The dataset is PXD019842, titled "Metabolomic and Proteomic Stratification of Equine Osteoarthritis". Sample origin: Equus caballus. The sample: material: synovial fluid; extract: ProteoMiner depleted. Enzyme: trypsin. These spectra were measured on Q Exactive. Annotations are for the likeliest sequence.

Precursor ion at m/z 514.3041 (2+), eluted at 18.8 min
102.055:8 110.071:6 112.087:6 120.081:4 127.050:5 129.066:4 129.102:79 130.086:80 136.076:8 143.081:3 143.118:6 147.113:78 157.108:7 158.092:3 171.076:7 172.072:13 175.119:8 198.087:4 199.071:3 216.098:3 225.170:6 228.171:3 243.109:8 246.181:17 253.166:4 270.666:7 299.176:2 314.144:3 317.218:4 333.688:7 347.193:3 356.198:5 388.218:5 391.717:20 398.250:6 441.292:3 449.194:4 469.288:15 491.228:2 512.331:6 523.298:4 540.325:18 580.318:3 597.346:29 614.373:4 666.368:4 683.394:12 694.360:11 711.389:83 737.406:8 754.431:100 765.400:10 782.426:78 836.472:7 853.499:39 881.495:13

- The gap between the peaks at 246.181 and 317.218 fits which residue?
  The step is 71.037; alanine (A) has residue mass 71.037 and matches it.

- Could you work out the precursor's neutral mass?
  First m/z − 1.00728, then × 2: 1026.594 Da.

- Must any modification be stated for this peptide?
  None.

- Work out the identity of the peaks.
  {"147.113": "y1", "246.181": "y2", "317.218": "y3", "398.250": "b3", "469.288": "b4", "540.325": "b5", "270.666": "b5^2", "597.346": "b6", "299.176": "b6^2", "711.389": "b7", "356.198": "b7^2", "782.426": "b8", "391.717": "b8^2", "881.495": "b9", "129.102": "y1-H2O", "130.086": "y1-NH3", "228.171": "y2-H2O", "253.166": "b2-NH3", "523.298": "b5-NH3", "580.318": "b6-NH3", "694.360": "b7-NH3", "347.193": "b7-H2O^2", "765.400": "b8-NH3", "441.292": "a4", "512.331": "a5", "683.394": "a7", "754.431": "a8", "853.499": "a9", "129.066": "int(AG)", "143.081": "int(AA)", "172.072": "int(GN)", "243.109": "int(AGN)", "314.144": "int(AAGN)", "112.087": "R-NH3 immonium"}

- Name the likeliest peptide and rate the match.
  RLQAAGNAVK
Confidence in the match: secure, 99%